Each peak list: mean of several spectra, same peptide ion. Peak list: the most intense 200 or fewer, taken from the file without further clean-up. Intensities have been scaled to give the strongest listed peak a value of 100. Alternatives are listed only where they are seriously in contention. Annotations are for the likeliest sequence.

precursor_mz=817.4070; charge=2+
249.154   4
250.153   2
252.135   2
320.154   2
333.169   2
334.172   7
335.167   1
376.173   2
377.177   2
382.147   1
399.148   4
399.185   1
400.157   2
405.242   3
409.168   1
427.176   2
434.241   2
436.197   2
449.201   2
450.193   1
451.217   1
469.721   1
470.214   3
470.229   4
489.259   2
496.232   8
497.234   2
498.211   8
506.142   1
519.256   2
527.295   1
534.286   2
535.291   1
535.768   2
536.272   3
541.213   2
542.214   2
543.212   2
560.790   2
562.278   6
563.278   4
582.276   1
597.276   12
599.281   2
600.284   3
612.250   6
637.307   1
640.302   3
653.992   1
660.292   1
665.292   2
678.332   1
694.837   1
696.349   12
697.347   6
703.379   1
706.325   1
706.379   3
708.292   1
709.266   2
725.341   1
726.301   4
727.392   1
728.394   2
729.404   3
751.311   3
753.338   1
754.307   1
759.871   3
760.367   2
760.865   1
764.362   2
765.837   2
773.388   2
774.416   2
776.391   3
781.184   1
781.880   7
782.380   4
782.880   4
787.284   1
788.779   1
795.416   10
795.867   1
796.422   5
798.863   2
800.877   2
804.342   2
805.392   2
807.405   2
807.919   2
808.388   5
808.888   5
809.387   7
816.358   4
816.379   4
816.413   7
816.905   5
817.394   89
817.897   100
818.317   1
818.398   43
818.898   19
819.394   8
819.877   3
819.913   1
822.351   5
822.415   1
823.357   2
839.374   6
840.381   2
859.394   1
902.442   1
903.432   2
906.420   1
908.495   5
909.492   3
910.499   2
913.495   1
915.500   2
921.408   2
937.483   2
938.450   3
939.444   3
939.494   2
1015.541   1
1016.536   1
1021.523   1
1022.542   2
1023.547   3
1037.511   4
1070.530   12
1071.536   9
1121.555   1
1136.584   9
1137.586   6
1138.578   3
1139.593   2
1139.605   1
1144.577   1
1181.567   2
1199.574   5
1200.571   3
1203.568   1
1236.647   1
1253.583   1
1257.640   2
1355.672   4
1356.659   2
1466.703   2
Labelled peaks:
y3 +EGK: 333.17
y4 +Y: 496.23
y5 +T: 597.28
y6 +V: 696.35
y7 +V: 795.42
y8 +I: 908.50
y9 +N: 1022.54
y10 +N: 1136.58
y14 2+: 781.88
b4: 399.15
b5 +V: 498.21
b6 +N: 612.25
b7 +N: 726.30
b8 +I: 839.37
b9 +V: 938.45
b10 +V: 1037.51
y6-H2O: 678.33
b7-H2O: 708.29
b7-NH3: 709.27
b8-NH3: 822.35
b9-NH3: 921.41
b11-NH3: 1121.56
a5: 470.21
precursor-H2O 2+: 808.39
precursor-NH3 2+: 808.89
precursor 2+: 817.39
int(PDDV): 427.18
int(PDDVN): 541.21
b4 isotope: 400.16
y4 isotope: 497.23
y6 isotope: 697.35
y14 2+ isotope: 782.38
y14 2+ 2nd isotope: 782.88
y7 isotope: 796.42
precursor-NH3 2+ isotope: 809.39
precursor 2+ isotope: 817.90
precursor 2+ 2nd isotope: 818.40
precursor 2+ 3rd isotope: 818.90
b8-NH3 isotope: 823.36
b8 isotope: 840.38
y8 isotope: 909.49
y8 2nd isotope: 910.50
b9 isotope: 939.44
y10 isotope: 1137.59
y10 2nd isotope: 1138.58
y10 3rd isotope: 1139.59
ID: APDDVNNIVVTYEGK - secure
Mods: none | Cleavages seen: 10 of 14

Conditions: The origin of the sample is Zea mays. Frag. method: CID.